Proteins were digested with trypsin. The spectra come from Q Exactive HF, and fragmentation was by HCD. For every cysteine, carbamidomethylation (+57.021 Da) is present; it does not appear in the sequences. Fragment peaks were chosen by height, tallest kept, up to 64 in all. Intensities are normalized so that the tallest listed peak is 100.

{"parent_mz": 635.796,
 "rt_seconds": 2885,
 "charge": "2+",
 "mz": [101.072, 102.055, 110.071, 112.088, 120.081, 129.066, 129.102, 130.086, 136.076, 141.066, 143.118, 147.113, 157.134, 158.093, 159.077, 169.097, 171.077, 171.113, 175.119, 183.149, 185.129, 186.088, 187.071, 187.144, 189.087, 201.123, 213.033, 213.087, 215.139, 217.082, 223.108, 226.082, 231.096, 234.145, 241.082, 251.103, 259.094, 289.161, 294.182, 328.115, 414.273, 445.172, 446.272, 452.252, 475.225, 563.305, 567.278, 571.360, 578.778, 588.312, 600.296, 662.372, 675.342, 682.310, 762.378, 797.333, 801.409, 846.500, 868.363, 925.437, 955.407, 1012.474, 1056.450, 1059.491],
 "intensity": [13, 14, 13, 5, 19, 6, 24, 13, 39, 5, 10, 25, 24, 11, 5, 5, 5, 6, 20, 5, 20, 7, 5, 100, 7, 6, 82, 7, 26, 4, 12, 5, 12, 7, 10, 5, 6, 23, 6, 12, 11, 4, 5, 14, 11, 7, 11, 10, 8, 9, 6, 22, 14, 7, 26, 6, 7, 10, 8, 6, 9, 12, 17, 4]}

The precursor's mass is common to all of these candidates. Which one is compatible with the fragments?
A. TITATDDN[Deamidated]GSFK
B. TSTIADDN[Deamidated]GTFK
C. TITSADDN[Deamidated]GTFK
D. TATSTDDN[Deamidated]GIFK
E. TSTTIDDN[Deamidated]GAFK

TITSADDN[Deamidated]GTFK, option C. The number of matched b and y ions is 5 for A, 8 for B, 10 for C, 2 for D and 3 for E.

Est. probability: 99%
Peak assignments:
ion	m/z
immonium F	120.081
y1-H2O	129.102
y1-NH3	130.086
y1	147.113
a2	187.144
b2	215.139
y2	294.182
y4	452.252
y5	567.278
y6	682.310
y7	797.333
y8	868.363
y9	955.407
y10	1056.450